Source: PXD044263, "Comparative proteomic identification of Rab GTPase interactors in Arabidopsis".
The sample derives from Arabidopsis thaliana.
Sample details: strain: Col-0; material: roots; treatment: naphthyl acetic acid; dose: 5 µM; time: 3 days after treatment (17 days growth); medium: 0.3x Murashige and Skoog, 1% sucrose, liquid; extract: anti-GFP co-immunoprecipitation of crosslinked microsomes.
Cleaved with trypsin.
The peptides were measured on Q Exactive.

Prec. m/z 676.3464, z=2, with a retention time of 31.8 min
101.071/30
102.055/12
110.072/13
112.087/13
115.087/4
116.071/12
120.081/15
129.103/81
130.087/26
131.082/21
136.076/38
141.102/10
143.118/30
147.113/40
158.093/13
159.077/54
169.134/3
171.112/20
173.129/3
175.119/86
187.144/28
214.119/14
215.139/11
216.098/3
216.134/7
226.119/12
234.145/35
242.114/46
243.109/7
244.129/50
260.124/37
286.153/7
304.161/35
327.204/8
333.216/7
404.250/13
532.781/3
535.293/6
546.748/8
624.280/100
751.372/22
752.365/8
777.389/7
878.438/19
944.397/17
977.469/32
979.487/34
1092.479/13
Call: TGTLTTNQMAVSK (prob. 0.99)
Calculated mass: 1350.6813 Da; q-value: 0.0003; Observed mass: 1350.678 Da; Order not shown by the fragments: T1-G2, N7-Q8
Ion assignments: y1+ (147.113), y2+ (234.145), y3+ (333.216), y4+ (404.250), y5+ (535.293), y7+ (777.389), y8+ (878.438), y9+ (979.487), b2+ (159.077), b3+ (260.124), y1-H2O+ (129.103), y1-NH3+ (130.087), y2-H2O+ (216.134), b3-H2O+ (242.114), a2+ (131.082), Q immonium (101.071)